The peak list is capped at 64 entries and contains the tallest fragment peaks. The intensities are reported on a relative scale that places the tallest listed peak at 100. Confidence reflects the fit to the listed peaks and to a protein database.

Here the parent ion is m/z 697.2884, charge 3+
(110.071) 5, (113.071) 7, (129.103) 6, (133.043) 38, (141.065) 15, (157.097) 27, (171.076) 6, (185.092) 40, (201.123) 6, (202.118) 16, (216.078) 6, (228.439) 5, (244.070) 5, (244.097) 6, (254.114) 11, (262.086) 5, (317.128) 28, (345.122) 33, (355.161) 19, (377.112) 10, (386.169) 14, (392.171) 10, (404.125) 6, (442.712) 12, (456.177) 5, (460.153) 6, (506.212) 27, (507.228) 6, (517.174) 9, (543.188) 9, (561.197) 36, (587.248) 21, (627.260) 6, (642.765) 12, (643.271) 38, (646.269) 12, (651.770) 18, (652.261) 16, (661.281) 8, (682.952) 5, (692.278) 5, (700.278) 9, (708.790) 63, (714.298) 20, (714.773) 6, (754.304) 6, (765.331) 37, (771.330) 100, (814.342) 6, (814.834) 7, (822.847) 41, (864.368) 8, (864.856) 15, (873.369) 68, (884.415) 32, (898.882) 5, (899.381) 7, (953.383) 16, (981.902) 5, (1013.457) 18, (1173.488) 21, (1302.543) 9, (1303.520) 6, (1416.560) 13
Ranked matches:
1) [Delta:H(2)C(2)]-TGC[Carbamidomethyl]TDINEC[Carbamidomethyl]EIGAHNC[Carbamidomethyl]GR (prob. 80%)
Assigned peaks:
392.17 y3
506.21 y4
643.27 y5
771.33 y7
386.17 y7^2+
884.42 y8
442.71 y8^2+
1013.46 y9
507.23 y9^2+
1173.49 y10
587.25 y10^2+
651.77 y11^2+
1416.56 y12
708.79 y12^2+
765.33 y13^2+
822.85 y14^2+
873.37 y15^2+
953.38 y16^2+
981.90 y17^2+
185.09 b2
345.12 b3
561.20 b5
754.30 y7-17
642.77 y11-18^2+
700.28 y12-17^2+
864.37 y15-18^2+
864.86 y15-17^2+
543.19 b5-18
157.10 a2
317.13 a3
262.09 internal C[Carbamidomethyl]T
377.11 internal C[Carbamidomethyl]TD
404.13 internal NEC[Carbamidomethyl]
110.07 imm H
133.04 imm C(cam)

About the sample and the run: Species of origin: Rattus norvegicus. Conditions of this sample: material: decellularized polycaprolactone fiber reinforced biotube. Protein digestion was performed with trypsin. Run on Orbitrap Fusion, fragmented with HCD.